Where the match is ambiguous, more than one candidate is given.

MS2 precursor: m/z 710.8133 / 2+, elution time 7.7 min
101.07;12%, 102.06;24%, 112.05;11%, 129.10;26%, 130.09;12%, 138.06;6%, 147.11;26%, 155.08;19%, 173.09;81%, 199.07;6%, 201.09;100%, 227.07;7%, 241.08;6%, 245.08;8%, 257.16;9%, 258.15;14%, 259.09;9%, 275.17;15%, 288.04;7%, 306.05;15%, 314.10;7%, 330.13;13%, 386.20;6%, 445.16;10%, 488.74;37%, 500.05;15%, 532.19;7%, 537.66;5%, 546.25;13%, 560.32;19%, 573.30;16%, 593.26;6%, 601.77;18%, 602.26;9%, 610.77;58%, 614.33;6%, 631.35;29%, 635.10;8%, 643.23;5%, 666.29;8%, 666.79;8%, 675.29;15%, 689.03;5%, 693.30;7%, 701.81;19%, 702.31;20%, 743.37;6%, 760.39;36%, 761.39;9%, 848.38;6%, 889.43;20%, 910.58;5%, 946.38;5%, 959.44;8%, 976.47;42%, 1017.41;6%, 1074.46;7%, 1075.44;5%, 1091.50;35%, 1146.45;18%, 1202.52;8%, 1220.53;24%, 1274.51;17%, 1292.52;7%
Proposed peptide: AEEDSEEAREQK [0.99]
PTMs: none; Molecular formula: C55H89N17O27; Calculated monoisotopic mass: 1419.6114 Da; Explained intensity: 84%; From protein: Hsp90 co-chaperone Cdc37 (Cdc37, Q61081)
Fragment annotation:
| m/z | ion |
|---|---|
| 101.07 | Imm-Q |
| 102.06 | Imm-E |
| 129.10 | y1-H2O+ |
| 130.09 | y1-NH3+ |
| 147.11 | y1+ |
| 173.09 | a2+ |
| 201.09 | b2+ |
| 227.07 | ED-H2O internal |
| 241.08 | EE-H2O internal |
| 245.08 | ED internal |
| 257.16 | y2-H2O+ |
| 258.15 | y2-NH3+ |
| 259.09 | EE internal |
| 275.17 | y2+ |
| 330.13 | b3+ |
| 386.20 | y3-H2O+ |
| 445.16 | b4+ |
| 488.74 | y8++ |
| 532.19 | b5+ |
| 546.25 | y9++ |
| 560.32 | y4+ |
| 601.77 | y10-H2O++ |
| 602.26 | y10-NH3++ |
| 610.77 | y10++ |
| 614.33 | y5-NH3+ |
| 631.35 | y5+ |
| 643.23 | b6-H2O+ |
| 666.29 | y11-H2O++ |
| 666.79 | y11-NH3++ |
| 675.29 | y11++ |
| 701.81 | precursor-H2O++ |
| 702.31 | precursor-NH3++ |
| 743.37 | y6-NH3+ |
| 760.39 | y6+ |
| 889.43 | y7+ |
| 959.44 | y8-NH3+ |
| 976.47 | y8+ |
| 1017.41 | b9+ |
| 1074.46 | y9-NH3+ |
| 1091.50 | y9+ |
| 1146.45 | b10+ |
| 1202.52 | y10-H2O+ |
| 1220.53 | y10+ |
| 1274.51 | b11+ |

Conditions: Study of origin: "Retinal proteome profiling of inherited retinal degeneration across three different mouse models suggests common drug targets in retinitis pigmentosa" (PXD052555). The origin of the sample is Mus musculus. Retinal proteomes of inherited retinal degeneration mouse models were compared with age- and sex-matched wild-type mice to find shared disease pathways and possible drug targets in retinitis pigmentosa. This set holds the rd10 cohort reared in darkness to postnatal day 28, then moved to cyclic light and sampled at postnatal day 38, with 6 rd10 and 6 wild-type retinas analysed by data-dependent acquisition. Frozen retinas ground in liquid nitrogen, lysed in SDC buffer, reduced with TCEP, alkylated with chloroacetamide, digested with Lys-C and trypsin, desalted on C18; label-free DDA LC-MS/MS on Q Exactive, MaxQuant/MaxLFQ quantification. The sample: material: retina; genotype: wild type; health: healthy; time: postnatal day 38; setting: dark rearing to postnatal day 28, then cyclic light rearing for 9 days; sex: male. Proteins were cut into peptides with trypsin. Spectra were acquired by HCD fragmentation; the instrument was Q Exactive.